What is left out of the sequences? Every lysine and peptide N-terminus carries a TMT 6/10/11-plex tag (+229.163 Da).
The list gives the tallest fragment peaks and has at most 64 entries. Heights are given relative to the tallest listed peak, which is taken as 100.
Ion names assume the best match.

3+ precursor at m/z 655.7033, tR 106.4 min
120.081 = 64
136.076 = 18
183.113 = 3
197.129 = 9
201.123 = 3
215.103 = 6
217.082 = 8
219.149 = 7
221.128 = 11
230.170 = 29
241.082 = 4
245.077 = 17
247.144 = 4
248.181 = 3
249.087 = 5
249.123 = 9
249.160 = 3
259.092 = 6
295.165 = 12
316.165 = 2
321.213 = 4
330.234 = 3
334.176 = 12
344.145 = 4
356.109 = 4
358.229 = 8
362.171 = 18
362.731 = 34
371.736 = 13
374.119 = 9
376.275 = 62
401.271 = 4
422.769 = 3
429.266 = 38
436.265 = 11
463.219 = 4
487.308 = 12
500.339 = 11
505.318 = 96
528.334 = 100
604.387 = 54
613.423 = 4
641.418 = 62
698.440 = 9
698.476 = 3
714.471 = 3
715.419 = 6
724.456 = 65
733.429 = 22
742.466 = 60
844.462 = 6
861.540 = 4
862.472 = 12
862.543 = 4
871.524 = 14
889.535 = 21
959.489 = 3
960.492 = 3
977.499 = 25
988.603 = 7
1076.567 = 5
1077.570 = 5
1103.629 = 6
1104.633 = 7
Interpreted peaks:
- 376.275: y1
- 505.318: y2
- 604.387: y3
- 733.429: y4
- 862.472: y5
- 977.499: y6
- 1076.567: y7
- 358.229: b2
- 429.266: b3
- 528.334: b4
- 641.418: b5
- 742.466: b6
- 889.535: b7
- 988.603: b8
- 1103.629: b9
- 487.308: y2-H2O
- 715.419: y4-H2O
- 844.462: y5-H2O
- 959.489: y6-H2O
- 724.456: b6-H2O
- 871.524: b7-H2O
- 330.234: a2
- 401.271: a3
- 500.339: a4
- 613.423: a5
- 714.471: a6
- 861.540: a7
- 215.103: int(VD)
- 217.082: int(DE-CO)
- 219.149: int(FV-CO)
- 221.128: int(TF-CO)
- 241.082: int(EE-H2O)
- 245.077: int(DE)
- 247.144: int(FV)
- 249.123: int(TF)
- 259.092: int(EE)
- 344.145: int(VDE)
- 356.109: int(DEE-H2O)
- 362.171: int(FVD)
- 374.119: int(DEE)
- 463.219: int(TFVD)
- 120.081: imm. F
- 230.170: whole tag
- 862.543: a7 iso1
- 960.492: y6-H2O iso1
- 1077.570: y7 iso1
- 1104.633: b9 iso1
Possible peptides: {"GAAVITFVDEEVEK": 0.99}
Modifications: only the fixed ones | Formula: C83[13C]8H147N17[15N]2O28 | Share of listed intensity explained: 86% | Bonds covered: 12 of 13 | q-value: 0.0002 | Protein: GM14617p (Mccc1, Q9V9T5) | Position in protein: 685-698 | Measured neutral mass: 1964.088 Da | Order not fixed by the main ion series: G1-A2

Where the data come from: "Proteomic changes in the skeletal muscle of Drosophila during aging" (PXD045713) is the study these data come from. The sample was taken from Drosophila melanogaster. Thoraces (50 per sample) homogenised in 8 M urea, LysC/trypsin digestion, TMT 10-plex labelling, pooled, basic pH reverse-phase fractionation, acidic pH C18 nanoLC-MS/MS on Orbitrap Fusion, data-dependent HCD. Sample details: run type: fraction series; strain: w1118; material: thorax (skeletal muscle), male; mixed conditions: age 1 week and 8 weeks; fraction: 13. The sample was digested using trypsin. Fragmentation: HCD; instrument: Orbitrap Fusion.